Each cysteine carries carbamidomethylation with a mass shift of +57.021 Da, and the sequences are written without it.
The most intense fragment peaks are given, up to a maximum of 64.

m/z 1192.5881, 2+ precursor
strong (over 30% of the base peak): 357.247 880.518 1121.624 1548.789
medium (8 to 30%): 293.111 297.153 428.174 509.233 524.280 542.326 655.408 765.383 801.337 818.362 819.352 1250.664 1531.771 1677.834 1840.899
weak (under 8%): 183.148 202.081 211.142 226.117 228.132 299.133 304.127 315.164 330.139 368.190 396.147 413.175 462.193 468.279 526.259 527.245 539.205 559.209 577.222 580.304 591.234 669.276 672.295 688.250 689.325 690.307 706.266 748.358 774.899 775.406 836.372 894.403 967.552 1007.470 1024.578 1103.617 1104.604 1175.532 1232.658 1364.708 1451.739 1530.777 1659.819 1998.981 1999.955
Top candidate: LNSAGTYEPSNEPGSPQLGQPLK - 99%
Chemical formula: C103H162N28O37 | Theoretical neutral mass: 2383.1656 Da | Precursor error: -1.6 ppm | Share of listed intensity explained: 82% | Bonds covered: 15 of 22 | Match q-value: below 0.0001 | Protein: fructose-bisphosphate aldolase (Fba3, B7G4R3) | Position in protein: 351-373 | Organism: Phaeodactylum tricornutum | Observed mass: 2383.162 Da
Marked peaks:
internal PL-CO	183.148
internal NS	202.081
internal PL	211.142
internal PQ	226.117
b2	228.132
internal YE	293.111
b3-H2O	297.153
internal PSN	299.133
b3	315.164
internal NSAG	330.139
y3	357.247
b4-H2O	368.190
internal EPSN	428.174
y4-NH3	468.279
internal PQLGQ	524.280
b6-H2O	526.259
b6-NH3	527.245
y5	542.326
internal PGSPQL	580.304
y6	655.408
b7-H2O	689.325
b7-NH3	690.307
y15++	774.899
y15++ M+1	775.406
b8-H2O	818.362
b8-NH3	819.352
b8	836.372
y8	880.518
y9	967.552
y10	1024.578
y11-H2O	1103.617
y11-NH3	1104.604
y11	1121.624
y12-H2O	1232.658
y12	1250.664
y13	1364.708
y14	1451.739
y15-H2O	1530.777
y15-NH3	1531.771
y15	1548.789
y16-H2O	1659.819
y16	1677.834
y17	1840.899

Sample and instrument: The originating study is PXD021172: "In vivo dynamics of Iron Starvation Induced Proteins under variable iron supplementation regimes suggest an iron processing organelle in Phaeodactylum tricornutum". organism=Phaeodactylum tricornutum. The protease used was trypsin. The measurements were made on Q Exactive Plus.